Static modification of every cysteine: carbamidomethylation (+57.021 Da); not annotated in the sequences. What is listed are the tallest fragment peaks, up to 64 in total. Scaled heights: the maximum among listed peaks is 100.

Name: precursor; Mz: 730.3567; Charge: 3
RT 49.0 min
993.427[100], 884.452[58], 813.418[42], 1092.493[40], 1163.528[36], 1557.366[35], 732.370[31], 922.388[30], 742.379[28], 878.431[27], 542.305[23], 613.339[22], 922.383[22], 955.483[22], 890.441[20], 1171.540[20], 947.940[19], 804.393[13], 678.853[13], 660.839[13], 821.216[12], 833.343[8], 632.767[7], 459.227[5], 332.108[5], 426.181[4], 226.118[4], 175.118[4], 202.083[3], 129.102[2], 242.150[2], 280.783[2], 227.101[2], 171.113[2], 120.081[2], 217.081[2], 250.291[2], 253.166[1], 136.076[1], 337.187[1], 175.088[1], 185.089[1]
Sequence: [Formyl]-HPESEATAAAVAAAAAEAPAAGAR, 0.50; alternatively HPESEAT[Formyl]AAAVAAAAAEAPAAGAR, 0.05; alternatively HPES[Formyl]EATAAAVAAAAAEAPAAGAR, 0.05
Localization is not certain.
Annotation under the best match:
  175.118 y1+
  542.305 y6+
  613.339 y7+
  742.379 y8+
  813.418 y9+
  884.452 y10+
  955.483 y11+
  426.181 b8++
  922.388 b9+
  993.427 b10+
  1092.493 b11+
  1163.528 b12+
  890.441 y21-H2O++
  833.343 b8-H2O+
  171.113 internal-AV
  217.081 internal-ES
  227.101 internal-PE
  242.150 internal-AAV

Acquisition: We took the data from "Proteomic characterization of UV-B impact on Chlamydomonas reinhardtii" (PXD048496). organism=Chlamydomonas reinhardtii. Recorded for this sample: material: cells, membrane-enriched pellet; treatment: UV-B; time: 16 h; medium: High Salt Medium. Digestion: trypsin. Mass spectrometer used: Q Exactive HF.